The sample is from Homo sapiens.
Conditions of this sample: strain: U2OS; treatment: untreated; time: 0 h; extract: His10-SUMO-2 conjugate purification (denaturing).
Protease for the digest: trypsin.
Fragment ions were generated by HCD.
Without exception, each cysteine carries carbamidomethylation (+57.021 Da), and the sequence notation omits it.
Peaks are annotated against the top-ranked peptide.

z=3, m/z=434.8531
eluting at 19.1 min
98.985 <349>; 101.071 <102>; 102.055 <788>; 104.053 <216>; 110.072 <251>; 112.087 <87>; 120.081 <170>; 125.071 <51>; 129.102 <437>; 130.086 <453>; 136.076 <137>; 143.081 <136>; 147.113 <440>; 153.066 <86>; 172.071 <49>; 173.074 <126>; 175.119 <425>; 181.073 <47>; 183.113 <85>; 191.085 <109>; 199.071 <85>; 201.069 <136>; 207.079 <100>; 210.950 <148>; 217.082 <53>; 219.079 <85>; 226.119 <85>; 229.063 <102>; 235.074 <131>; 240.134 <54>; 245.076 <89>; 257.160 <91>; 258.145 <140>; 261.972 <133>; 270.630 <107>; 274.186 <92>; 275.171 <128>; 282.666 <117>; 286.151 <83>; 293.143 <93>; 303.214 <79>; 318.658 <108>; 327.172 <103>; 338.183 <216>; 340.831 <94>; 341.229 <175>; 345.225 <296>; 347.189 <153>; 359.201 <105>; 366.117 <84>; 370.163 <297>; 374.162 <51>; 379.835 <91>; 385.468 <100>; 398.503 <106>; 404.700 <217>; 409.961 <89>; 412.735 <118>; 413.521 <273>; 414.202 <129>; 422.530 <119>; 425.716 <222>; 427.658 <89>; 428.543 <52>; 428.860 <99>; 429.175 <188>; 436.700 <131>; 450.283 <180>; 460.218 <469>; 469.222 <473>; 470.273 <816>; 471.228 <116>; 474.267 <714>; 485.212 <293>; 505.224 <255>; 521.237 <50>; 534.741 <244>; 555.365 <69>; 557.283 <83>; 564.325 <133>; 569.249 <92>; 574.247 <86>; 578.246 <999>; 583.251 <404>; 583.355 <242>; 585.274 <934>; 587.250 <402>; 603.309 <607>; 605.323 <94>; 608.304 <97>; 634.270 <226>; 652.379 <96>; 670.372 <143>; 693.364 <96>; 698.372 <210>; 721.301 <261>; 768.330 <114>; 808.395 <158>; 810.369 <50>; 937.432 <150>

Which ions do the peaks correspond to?
102.06 (imm E) | 104.05 (imm M) | 112.09 (imm R-NH3) | 120.08 (imm F) | 129.10 (y1-H2O) | 130.09 (y1-NH3) | 147.11 (y1) | 207.08 (a2) | 235.07 (b2) | 282.67 (y4++) | 303.21 (y2) | 338.18 (y5-H2O++) | 347.19 (y5++) | 366.12 (b3) | 404.70 (y6++) | 413.52 (precursor-CH4SO+++) | 429.18 (precursor-NH3+++) | 450.28 (y3) | 460.22 (y7-H2O++) | 469.22 (y7++) | 534.74 (y8++) | 564.33 (y4) | 569.25 (y9-H2O++) | 693.36 (y5) | 808.40 (y6) | 937.43 (y7)

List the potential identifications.
M(+15.99)SMEDENFRK, 0.85 or MSM(+15.99)EDENFRK, 0.15

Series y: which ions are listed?
y1, y2, y3, y4, y5, y6, y7 and y8.

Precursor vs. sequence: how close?
The theoretical m/z is 434.8533, which gives an error of -0.4 ppm.

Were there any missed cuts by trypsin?
Yes: after R9 (1 in all).